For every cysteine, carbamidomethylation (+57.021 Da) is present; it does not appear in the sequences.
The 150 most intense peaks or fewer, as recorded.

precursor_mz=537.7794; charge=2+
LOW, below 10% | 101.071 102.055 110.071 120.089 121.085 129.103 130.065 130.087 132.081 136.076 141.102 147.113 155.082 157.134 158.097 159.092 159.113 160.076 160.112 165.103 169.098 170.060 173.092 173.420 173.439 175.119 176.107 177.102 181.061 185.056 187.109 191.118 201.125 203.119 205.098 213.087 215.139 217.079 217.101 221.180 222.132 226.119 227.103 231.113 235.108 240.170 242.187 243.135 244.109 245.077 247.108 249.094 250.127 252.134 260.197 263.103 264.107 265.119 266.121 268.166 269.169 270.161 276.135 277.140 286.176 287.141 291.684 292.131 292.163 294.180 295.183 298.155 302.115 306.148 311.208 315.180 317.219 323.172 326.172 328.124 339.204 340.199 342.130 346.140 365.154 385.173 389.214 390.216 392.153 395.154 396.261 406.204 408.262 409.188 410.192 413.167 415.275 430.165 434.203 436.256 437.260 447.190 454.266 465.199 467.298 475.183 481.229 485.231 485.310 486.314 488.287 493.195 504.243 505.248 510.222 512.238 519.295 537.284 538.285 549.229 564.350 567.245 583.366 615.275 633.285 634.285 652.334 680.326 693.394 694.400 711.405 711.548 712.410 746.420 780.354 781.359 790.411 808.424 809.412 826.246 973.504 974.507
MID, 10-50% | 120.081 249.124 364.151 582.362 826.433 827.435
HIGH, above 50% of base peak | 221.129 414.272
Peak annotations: E immonium = 102.055; F immonium = 120.081; F immonium M+1 = 121.085; y1-H2O = 129.103; y1-NH3 = 130.087; internal-PA-CO = 141.102; y1 = 147.113; internal-PG = 155.082; internal-PA = 169.098; a2 = 221.129; a2 M+1 = 222.132; internal-APG = 226.119; internal-EP = 227.103; b2-H2O = 231.113; internal-FD-CO = 235.108; y2-H2O = 242.187; internal-DE = 245.077; b2 = 249.124; b2 M+1 = 250.127; y2 = 260.197; internal-FD = 263.103; internal-FD M+1 = 264.107; internal-PGL = 268.166; internal-PGL M+1 = 269.169; y6^2 = 291.684; y3 = 317.219; internal-PAPG = 323.172; internal-APGL = 339.204; internal-DEP = 342.130; b3-H2O = 346.140; b3 = 364.151; b3 M+1 = 365.154; y4-H2O = 396.261; internal-DEPA = 413.167; y4 = 414.272; y4 M+1 = 415.275; internal-PAPGL = 436.256; internal-PAPGL M+1 = 437.260; a4 = 465.199; b4-H2O = 475.183; y5 = 485.310; y5 M+1 = 486.314; b4 = 493.195; y6 = 582.362; y6 M+1 = 583.366; y7-H2O = 693.394; y7-H2O M+1 = 694.400; y7 = 711.405; y7 M+1 = 712.410; y8-H2O = 808.424; y8-NH3 = 809.412; y8 = 826.433; y8 M+1 = 827.435; y9 = 973.504; y9 M+1 = 974.507
Plausible peptides:
  TFDEPAPGLK	99%
Chemical formula: C49H75N11O16; Calculated monoisotopic mass: 1073.5393 Da; Precursor error: +4.6 ppm; Explained intensity: 83%; Bonds covered: 9 of 9; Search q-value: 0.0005

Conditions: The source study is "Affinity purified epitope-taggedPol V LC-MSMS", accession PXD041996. Sample: Arabidopsis thaliana. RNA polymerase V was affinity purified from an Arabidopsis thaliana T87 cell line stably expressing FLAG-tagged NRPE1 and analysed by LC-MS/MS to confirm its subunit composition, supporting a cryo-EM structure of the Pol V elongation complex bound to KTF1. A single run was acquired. The sample: strain: T87 cell line; material: cultured cells; genotype: stably expressing 3xFLAG-10xHis-NRPE1 and GFP; extract: anti-FLAG affinity purified Pol V complex; medium: JPL3 medium. Enzymatic digestion was performed using trypsin. Mass spectrometer Q Exactive, fragmentation HCD.